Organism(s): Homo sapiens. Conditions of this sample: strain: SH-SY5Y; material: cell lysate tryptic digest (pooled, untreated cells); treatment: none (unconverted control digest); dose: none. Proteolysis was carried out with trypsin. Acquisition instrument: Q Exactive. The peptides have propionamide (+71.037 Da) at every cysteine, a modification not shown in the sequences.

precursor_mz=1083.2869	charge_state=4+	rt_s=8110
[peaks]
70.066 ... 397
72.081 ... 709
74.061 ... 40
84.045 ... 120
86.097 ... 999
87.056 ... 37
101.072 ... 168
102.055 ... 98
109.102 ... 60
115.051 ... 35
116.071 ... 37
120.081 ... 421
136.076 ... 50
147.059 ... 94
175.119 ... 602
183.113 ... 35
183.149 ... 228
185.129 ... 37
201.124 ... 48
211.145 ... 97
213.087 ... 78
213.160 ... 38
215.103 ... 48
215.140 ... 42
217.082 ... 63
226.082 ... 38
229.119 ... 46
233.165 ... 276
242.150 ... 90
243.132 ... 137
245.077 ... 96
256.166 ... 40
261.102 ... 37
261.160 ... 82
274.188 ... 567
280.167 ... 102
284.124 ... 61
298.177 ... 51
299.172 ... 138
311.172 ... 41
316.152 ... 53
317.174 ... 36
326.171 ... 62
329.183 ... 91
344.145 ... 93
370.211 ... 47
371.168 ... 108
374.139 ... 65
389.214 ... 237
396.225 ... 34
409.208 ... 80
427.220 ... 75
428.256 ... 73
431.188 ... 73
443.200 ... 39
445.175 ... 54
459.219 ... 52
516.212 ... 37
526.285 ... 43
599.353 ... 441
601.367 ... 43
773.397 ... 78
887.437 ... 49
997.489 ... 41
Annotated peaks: 175.119 = y1 +R, 274.188 = y2 +V, 389.214 = y3 +D, 599.353 = y5 +PI, 773.397 = y6 +C, 887.437 = y7 +N, 261.160 = b2 +FL, 997.489 = y8-H2O, 233.165 = a2, 183.113 = int IS-H2O, 183.149 = int PI-CO, 201.124 = int IS, 211.145 = int PI, 213.087 = int PD, 213.160 = int VI, 215.103 = int VD, 215.140 = int EI-CO, 217.082 = int SE, 229.119 = int EV, 242.150 = int IQ, 243.132 = int EI, 245.077 = int DE, 280.167 = int PIS-H2O, 284.124 = int GPE, 298.177 = int PIS, 316.152 = int SEV, 326.171 = int PID, 344.145 = int VDE, 427.220 = int PISE, 526.285 = int PISEV, 70.066 = immonium P, 72.081 = immonium V, 74.061 = immonium T, 84.045 = immonium E-H2O, 86.097 = immonium L/I, 87.056 = immonium N, 101.072 = immonium Q, 102.055 = immonium E, 120.081 = immonium F
Best candidate: FLGPEIFFHPEFANPDFTQPISEVVDEVIQNCPIDVR
ID confidence: low
Close rivals: none in contention
Precursor neutral mass: 4329.118 Da